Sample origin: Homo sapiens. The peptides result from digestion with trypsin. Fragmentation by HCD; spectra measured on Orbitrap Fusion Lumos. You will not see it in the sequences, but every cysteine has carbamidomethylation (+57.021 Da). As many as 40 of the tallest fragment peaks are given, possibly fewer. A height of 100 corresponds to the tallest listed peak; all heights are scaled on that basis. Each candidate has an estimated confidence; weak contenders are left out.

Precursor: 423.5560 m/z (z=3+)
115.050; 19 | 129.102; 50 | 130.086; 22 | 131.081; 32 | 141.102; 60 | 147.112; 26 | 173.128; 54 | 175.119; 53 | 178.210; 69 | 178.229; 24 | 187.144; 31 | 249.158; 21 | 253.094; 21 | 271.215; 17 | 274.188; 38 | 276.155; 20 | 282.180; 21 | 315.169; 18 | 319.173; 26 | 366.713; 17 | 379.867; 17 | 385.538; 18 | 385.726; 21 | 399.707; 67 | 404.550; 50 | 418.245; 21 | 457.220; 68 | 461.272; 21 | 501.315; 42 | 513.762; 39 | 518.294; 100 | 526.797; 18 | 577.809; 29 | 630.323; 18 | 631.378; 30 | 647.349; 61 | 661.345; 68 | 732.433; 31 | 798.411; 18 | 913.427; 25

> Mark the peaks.
661.345 = y5 | 457.220 = y7++ | 399.707 = y6++ | 175.119 = y1 | 501.315 = y4 | 513.762 = y8++ | 274.188 = y2 | 913.427 = y7 | 798.411 = y6

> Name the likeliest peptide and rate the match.
K[+114.0429]LDHCNIVR
Match confidence: secure, 99%